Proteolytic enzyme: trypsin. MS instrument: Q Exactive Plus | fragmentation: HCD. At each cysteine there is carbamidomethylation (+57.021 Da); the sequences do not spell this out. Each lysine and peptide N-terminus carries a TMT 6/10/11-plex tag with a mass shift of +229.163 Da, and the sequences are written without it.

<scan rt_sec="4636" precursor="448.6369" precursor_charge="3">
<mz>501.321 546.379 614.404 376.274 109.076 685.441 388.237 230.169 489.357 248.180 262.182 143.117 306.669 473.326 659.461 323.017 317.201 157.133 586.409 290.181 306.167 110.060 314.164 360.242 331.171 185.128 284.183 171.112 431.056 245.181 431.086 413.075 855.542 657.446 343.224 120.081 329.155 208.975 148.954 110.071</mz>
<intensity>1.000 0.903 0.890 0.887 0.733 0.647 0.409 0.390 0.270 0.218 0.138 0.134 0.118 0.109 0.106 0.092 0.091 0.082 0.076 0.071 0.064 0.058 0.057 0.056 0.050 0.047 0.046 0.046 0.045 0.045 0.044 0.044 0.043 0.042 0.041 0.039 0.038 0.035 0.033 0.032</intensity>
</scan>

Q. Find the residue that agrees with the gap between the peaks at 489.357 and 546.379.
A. They sit 57.022 apart, and that matches glycine (G) (residue mass 57.021).

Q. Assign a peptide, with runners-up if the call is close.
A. SALLALGLK, secure

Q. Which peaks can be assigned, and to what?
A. 501.321 b3 | 546.379 y3 | 614.404 b4 | 376.274 y1 | 685.441 b5 | 388.237 b2 | 230.169 tag ion | 489.357 y2 | 143.117 LG-CO internal | 473.326 a3 | 659.461 y4 | 317.201 b1 | 157.133 AL-CO internal | 586.409 a4 | 360.242 a2 | 185.128 AL internal | 171.112 LG internal | 245.181 y2^2+ | 855.542 b7 | 657.446 a5